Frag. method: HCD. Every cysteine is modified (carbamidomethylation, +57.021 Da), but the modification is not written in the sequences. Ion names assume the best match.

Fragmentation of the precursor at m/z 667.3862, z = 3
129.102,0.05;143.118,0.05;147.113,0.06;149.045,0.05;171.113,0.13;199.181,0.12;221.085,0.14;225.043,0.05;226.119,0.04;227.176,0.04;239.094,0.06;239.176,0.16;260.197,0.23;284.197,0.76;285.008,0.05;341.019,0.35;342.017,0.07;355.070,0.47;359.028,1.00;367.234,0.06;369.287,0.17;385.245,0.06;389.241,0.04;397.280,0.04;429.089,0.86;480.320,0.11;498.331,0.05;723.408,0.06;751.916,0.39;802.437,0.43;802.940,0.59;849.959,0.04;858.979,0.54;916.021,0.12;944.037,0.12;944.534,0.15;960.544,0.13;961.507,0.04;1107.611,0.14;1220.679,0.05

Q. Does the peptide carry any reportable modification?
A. No modifications to list.

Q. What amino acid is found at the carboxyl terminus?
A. It is lysine (K).

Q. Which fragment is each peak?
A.
147.113  y1
260.197  y2
389.241  y3
960.544  y8
1107.611  y9
1220.679  y10
723.408  y12^2+
751.916  y13^2+
802.437  y14^2+
858.979  y15^2+
944.037  y17^2+
171.113  b2
284.197  b3
397.280  b4
498.331  b5
129.102  y1-18
849.959  y15-18^2+
480.320  b5-18
143.118  a2
369.287  a4
199.181  internal IL-28
226.119  internal PQ
227.176  internal IL
385.245  internal GILT
802.940  y14^2+ iso1
944.534  y17^2+ iso1

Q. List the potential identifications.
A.
1. LGILTGPQLFSLNKEELK (0.99)